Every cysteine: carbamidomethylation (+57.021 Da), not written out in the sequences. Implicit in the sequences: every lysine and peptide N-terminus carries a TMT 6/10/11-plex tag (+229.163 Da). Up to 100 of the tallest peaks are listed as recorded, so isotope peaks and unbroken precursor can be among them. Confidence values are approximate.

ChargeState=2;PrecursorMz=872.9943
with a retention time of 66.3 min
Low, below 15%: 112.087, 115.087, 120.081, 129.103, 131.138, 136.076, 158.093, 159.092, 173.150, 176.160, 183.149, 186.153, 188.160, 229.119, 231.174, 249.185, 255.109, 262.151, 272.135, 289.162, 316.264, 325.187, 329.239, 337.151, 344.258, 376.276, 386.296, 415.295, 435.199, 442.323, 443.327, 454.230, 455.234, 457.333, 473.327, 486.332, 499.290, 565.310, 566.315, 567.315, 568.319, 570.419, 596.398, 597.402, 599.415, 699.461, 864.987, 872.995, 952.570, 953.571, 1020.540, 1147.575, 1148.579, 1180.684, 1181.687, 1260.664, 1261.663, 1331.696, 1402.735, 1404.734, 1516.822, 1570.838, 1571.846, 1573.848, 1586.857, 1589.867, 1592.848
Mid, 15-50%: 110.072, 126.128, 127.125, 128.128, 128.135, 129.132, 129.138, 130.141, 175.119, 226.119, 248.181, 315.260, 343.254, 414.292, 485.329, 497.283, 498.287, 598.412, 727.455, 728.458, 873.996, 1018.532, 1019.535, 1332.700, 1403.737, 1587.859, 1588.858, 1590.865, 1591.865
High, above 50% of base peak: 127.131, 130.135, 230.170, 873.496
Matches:
1) LAAIEPQVEIYNR [99%]
Formula: C76[13C]4H130N19[15N]O23; Precursor error: +1.0 ppm; Matched intensity: 66%; Backbone bonds with an ion: 9 of 12; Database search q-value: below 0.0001; Protein: Polyamine aminopropyltransferase (speE, Q31QK9); Protein positions: 252-264; Species: Synechococcus elongatus
Fragment assignments: 112.087 Imm-R-NH3, 126.128 tag reporter, 127.125 tag reporter, 127.131 tag reporter, 128.128 tag reporter, 128.135 tag reporter, 129.132 tag reporter, 129.138 tag reporter, 130.135 tag reporter, 130.141 tag reporter, 131.138 tag reporter, 136.076 Imm-Y, 158.093 y1-NH3+, 175.119 y1+, 230.170 whole tag, 231.174 whole tag M+1, 272.135 y2-NH3+, 289.162 y2+, 315.260 a1+, 316.264 a1+ M+1, 325.187 int(PQV), 343.254 b1+, 344.258 b1+ M+1, 386.296 a2+, 414.292 b2+, 415.295 b2+ M+1, 435.199 y3-NH3+, 454.230 int(EPQV), 455.234 int(EPQV) M+1, 457.333 a3+, 485.329 b3+, 486.332 b3+ M+1, 565.310 y4+, 566.315 y4+ M+1, 567.315 int(PQVEI), 570.419 a4+, 598.412 b4+, 599.415 b4+ M+1, 699.461 a5+, 727.455 b5+, 728.458 b5+ M+1, 872.995 precursor++, 952.570 b7+, 953.571 b7+ M+1, 1018.532 y8+, 1019.535 y8+ M+1, 1020.540 y8+ M+2, 1147.575 y9+, 1148.579 y9+ M+1, 1180.684 b9+, 1260.664 y10+, 1331.696 y11+, 1402.735 y12+

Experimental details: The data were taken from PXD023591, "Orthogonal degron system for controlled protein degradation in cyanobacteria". This sample is of Synechococcus elongatus PCC 7942 = FACHB-805 origin. Experimental condition: strain: PCC 7942; method: TMT labelling, nanoLC-MS/MS Q Exactive HF-X, HCD DDA; mixed conditions: uninduced, 2 h induced, 4 h induced degron system (3 replicates each). Cleavage enzyme: trypsin.